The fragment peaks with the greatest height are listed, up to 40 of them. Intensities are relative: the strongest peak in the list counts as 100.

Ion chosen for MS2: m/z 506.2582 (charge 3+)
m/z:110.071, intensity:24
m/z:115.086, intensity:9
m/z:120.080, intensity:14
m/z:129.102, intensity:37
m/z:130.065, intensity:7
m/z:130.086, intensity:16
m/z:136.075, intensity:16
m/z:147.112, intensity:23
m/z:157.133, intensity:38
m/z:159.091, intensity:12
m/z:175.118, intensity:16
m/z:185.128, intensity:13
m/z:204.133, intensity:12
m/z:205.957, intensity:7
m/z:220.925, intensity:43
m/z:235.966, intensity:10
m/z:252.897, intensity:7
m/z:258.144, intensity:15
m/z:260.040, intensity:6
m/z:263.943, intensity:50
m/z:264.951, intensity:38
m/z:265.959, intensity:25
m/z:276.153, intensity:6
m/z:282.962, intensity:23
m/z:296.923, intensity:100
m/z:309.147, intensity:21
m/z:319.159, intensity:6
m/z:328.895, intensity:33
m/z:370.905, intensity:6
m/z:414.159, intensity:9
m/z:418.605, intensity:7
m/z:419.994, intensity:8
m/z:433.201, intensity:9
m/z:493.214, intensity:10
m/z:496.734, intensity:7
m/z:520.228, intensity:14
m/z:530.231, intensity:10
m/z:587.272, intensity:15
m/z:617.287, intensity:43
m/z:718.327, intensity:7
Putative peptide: AISNSGLGVTPSNDGK (confident)
Formula: C62H105N19O25
Calculated mass: 1515.7529 Da
Share of listed intensity explained: 34%
Species: Nitrospira moscoviensis
Measured neutral mass: 1515.753 Da
Marked peaks:
129.102 → y1-H2O
130.086 → y1-NH3
147.112 → y1
157.133 → a2
185.128 → b2
204.133 → y2
258.144 → int. SGL
309.147 → y6++
319.159 → y3
414.159 → int. PSND
433.201 → y4
520.228 → y5
617.287 → y6
718.327 → y7

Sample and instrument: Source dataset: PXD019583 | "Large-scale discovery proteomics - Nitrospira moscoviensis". Taxon: Nitrospira moscoviensis. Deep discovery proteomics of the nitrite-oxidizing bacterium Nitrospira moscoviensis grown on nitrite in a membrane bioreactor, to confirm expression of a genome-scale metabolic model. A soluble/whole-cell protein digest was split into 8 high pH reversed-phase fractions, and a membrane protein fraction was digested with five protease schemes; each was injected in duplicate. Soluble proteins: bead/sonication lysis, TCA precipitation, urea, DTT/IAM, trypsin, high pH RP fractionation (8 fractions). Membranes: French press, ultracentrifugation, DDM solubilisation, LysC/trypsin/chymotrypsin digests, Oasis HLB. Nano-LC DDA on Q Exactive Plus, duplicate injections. Experimental condition: run type: fraction series; strain: M-1; genome: NZ_CP011801.1; material: cells; medium: NOB mineral salts medium with nitrite; setting: membrane bioreactor, steady state; extract: soluble protein fraction, high pH reversed-phase fractionated; fraction: high pH fraction 3. The digest was prepared with trypsin.